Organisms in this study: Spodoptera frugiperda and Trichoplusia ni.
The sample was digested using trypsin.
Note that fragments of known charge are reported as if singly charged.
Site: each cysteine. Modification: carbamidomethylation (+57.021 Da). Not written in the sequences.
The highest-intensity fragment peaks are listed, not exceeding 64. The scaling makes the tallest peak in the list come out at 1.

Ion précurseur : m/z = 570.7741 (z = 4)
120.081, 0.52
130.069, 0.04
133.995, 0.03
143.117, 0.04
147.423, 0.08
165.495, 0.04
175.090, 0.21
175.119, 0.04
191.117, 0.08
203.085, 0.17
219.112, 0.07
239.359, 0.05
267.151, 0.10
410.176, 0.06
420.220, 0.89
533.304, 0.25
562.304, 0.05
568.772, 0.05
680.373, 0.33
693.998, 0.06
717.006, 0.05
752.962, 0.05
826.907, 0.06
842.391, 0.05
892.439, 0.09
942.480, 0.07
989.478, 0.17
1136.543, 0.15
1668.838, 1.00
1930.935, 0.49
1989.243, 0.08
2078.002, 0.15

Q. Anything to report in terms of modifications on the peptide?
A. No modifications to list.

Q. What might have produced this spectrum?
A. MAFFDPTRKEDFDFISGTR (prob. 0.99)

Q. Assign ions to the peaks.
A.
mz,ion
120.081,immonium F
175.090,a2
175.119,y1
191.117,int(AF-CO)
203.085,b2
219.112,int(AF)
420.220,y4
533.304,y5
680.373,y6
892.439,y15++
1668.838,y14
1930.935,y16
2078.002,y17

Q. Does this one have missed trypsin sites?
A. Yes, 2: after R8 and K9.